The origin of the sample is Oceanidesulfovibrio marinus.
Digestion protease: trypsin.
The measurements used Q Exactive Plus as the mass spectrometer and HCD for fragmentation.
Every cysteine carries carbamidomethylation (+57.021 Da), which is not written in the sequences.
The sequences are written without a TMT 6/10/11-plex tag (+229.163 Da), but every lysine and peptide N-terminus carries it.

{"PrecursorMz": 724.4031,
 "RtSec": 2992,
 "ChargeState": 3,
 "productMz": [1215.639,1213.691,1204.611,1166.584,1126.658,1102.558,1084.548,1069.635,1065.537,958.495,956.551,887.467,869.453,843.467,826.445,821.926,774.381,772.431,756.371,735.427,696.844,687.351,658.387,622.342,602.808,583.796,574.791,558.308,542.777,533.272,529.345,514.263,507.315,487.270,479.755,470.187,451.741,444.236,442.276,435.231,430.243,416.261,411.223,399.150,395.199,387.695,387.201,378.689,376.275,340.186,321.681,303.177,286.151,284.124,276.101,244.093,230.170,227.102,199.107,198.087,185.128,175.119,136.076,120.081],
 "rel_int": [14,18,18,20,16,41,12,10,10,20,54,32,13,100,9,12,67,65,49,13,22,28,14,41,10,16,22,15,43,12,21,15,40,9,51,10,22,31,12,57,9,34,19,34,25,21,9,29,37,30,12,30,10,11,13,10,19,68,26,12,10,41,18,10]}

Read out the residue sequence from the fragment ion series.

The precursor ion at m/z 724.4031 carries charge 3+, so its neutral mass is 2170.187 Da.

y ladder (C-terminus first), start = water + proton (19.018):
y1 175.119: +156.101 = R
y2 303.177: +128.058 = Q
y3 416.261: +113.084 = L/I
y4 529.345: +113.084 = L/I
y5 658.387: +129.042 = E
y6 772.431: +114.044 = N
y7 843.467: +71.036 = A
y8 956.551: +113.084 = L/I
y9 1069.635: +113.084 = L/I
y10 1126.658: +57.023 = G
y11 1213.691: +87.033 = S
Step from the final y ion to the whole peptide (MH+): 957.50 = an open gap

In the b series, reading runs from the N-terminus and begins at a proton (1.007):
b2 487.270: +486.263 = maybe A + W, or C(+57.02) + P, or E + Q, after taking off the terminal +229.16; order not shown
b3 558.308: +71.038 = A
b4 687.351: +129.043 = E
b5 774.381: +87.030 = S
b6 887.467: +113.086 = L/I
b7 958.495: +71.028 = A
b9 1102.558: +144.063 = maybe G + S; order not shown
b10 1215.639: +113.081 = L/I

The steps fix [gap 486.263]AESLASGLLANELLQR, where a mass stands for residues that they leave open. Leu and Ile weigh the same, so both are written L.

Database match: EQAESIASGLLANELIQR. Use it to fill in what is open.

Gap 486.263 -> (+229.16)-EQ (486.264)
Whole peptide: calculated 2170.180 Da, measured 2170.187.

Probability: 99%
Peak labels: y1 at 175.119, int IA at 185.128, whole tag at 230.170, int NE at 244.093, y2-NH3 at 286.151, y2 at 303.177, y3 at 416.261, b2 at 487.270, y4 at 529.345, b3 at 558.308, y5 at 658.387, b4 at 687.351, b5-H2O at 756.371, y6 at 772.431, b5 at 774.381, y7-NH3 at 826.445, y7 at 843.467, b6-H2O at 869.453, b6 at 887.467, y8 at 956.551, b7 at 958.495, y9 at 1069.635, b9-H2O at 1084.548, b9 at 1102.558, y10 at 1126.658, y11 at 1213.691, b10 at 1215.639